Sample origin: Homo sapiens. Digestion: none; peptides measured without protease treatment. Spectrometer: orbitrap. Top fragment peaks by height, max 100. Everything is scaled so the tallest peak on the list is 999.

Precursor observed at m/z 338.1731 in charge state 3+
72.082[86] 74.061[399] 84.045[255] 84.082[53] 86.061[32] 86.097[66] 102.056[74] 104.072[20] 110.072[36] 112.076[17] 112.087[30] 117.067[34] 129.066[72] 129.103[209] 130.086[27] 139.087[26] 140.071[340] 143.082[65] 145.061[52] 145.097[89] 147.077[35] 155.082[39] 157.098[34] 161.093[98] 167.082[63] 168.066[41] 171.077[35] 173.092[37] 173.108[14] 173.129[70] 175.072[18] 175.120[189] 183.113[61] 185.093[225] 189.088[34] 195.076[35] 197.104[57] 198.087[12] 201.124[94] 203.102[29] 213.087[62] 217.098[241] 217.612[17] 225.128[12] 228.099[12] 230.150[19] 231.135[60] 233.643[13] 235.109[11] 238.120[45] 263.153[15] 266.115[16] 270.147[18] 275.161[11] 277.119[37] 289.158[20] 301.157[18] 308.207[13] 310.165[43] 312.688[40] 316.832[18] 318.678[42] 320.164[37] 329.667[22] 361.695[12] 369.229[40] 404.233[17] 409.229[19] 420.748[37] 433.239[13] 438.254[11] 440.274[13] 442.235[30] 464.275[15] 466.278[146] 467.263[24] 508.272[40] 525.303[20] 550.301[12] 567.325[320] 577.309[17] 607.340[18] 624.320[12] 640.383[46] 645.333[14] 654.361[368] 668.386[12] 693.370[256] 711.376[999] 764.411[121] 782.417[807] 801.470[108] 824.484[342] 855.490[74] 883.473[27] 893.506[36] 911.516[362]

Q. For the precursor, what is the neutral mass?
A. By the relation M = (m/z − 1.00728) × 3, M is 1011.497 Da.

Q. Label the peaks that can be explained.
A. 74.061 Imm-T, 84.045 Imm-E-H2O, 84.082 Imm-K-NH3, 102.056 a1+, 112.087 Imm-R-NH3, 117.067 GS-CO internal, 129.066 AG internal, 145.061 GS internal, 145.097 TA-CO internal, 155.082 TA-H2O internal, 161.093 ST-CO internal, 171.077 ST-H2O internal, 173.092 TA internal, 175.120 y1+, 189.088 ST internal, 203.102 a2+, 213.087 b2-H2O+, 225.128 y3-NH3++, 230.150 TK internal, 233.643 y3++, 275.161 y4-H2O++, 318.678 y5-H2O++, 433.239 y8-H2O++, 442.235 y8++, 466.278 y3+, 550.301 y4-NH3+, 567.325 y4+, 654.361 y5+, 693.370 y6-H2O+, 711.376 y6+, 764.411 y7-H2O+, 782.417 y7+, 883.473 y8+

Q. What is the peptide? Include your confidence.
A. ETAGSTKYR, confident, 99%